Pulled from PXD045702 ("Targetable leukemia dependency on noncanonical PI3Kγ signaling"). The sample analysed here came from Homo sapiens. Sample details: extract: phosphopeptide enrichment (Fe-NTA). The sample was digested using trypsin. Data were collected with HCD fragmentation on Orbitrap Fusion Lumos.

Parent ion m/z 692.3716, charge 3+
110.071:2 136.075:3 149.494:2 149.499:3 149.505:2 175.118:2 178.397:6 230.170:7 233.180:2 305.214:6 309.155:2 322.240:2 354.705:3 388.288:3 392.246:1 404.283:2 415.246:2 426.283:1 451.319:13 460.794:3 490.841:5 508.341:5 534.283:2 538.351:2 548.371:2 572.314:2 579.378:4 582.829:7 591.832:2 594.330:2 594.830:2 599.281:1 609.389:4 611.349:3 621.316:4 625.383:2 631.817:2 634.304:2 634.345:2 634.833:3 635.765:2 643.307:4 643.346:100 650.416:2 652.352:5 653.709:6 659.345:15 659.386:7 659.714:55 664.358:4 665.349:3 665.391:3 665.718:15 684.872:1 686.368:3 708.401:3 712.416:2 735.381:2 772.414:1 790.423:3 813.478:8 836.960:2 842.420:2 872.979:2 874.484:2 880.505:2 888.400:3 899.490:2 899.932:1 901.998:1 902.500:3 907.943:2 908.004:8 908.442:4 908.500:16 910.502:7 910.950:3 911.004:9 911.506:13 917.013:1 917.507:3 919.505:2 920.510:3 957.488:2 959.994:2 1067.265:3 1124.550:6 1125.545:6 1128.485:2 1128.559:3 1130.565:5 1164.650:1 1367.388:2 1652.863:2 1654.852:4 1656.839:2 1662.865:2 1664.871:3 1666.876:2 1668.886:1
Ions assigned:
451.319: y1 +K[TMTpro]
609.389: y3 +GT
813.478: y5 +GF
1656.839: y9
426.283: b2^2 +[TMTpro]-NK[TMTpro]
631.817: b5^2 +S[Phospho]ED
910.502: y6-H2O
460.794: b3-H3PO4^2
1130.565: b4-NH3
1164.650: b5-H3PO4
582.829: b5-H3PO4^2
684.872: b7-H3PO4^2
659.714: precursor-H3PO4^3
686.368: precursor-H2O^3
305.214: intact tag
Peptide: [TMTpro]-NK[TMTpro]S[Phospho]EDGFGTK[TMTpro]
Certainty: very high
PTMs: a TMTpro tag on the N-terminus, a TMTpro tag on K2, phosphorylation on S3 and a TMTpro tag on K10; Formula: C69[13C]21H147N16[15N]6O30P; Calculated monoisotopic mass: 2074.0918 Da; Explained intensity: 24%; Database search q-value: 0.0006; From protein: Mediator of RNA polymerase II transcription subunit 13-like (MED13L, Q71F56); Residues: 745-754; Neutral mass: 2074.093 Da; Order taken from the database: S3-D5, G6-F7, G8-T9